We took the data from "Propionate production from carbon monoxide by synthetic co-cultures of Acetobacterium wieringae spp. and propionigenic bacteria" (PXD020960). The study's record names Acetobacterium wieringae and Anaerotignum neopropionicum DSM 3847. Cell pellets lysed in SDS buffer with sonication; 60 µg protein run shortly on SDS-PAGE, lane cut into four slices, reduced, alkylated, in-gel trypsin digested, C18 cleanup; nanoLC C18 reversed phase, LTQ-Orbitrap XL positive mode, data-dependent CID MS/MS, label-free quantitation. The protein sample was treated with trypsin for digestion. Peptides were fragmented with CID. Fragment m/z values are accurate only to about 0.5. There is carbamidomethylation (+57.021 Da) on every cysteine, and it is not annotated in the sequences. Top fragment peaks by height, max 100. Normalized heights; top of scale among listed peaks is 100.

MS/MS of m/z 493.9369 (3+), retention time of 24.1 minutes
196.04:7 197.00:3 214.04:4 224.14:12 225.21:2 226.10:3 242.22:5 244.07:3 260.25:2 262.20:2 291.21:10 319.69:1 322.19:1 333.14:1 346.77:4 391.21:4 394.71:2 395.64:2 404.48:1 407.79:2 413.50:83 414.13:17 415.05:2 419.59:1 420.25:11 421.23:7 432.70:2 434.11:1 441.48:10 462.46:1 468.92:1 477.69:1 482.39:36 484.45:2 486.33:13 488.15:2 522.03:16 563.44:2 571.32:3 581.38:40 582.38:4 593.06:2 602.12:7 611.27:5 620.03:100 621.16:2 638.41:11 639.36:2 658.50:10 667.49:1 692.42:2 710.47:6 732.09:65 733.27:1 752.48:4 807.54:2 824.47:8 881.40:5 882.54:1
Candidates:
- QLPVAFNEPSHIK	high
Molecular formula: C68H106N18O19; Calculated mass: 1478.7882 Da; Protein: Iron-containing alcohol dehydrogenase (FXB42_01820, A0A5D0WWM4); Observed mass: 1478.789 Da; Residues whose order the peaks leave open: Q1-L2, P9-H11, I12-K13
Annotation: 224.14 = b2-18, 260.25 = y2, 291.21 = y5^2, 346.77 = y6-18^2, 420.25 = b4-18, 441.48 = b8-18^2, 486.33 = y8^2, 522.03 = y9^2, 571.32 = y10^2, 581.38 = y5, 582.38 = y5 M+1, 620.03 = y11^2, 638.41 = b6-18, 658.50 = b12-18^2, 692.42 = y6-18, 710.47 = y6, 752.48 = b7-18, 807.54 = y7-17, 824.47 = y7, 881.40 = b8-18, 882.54 = b8-18 M+1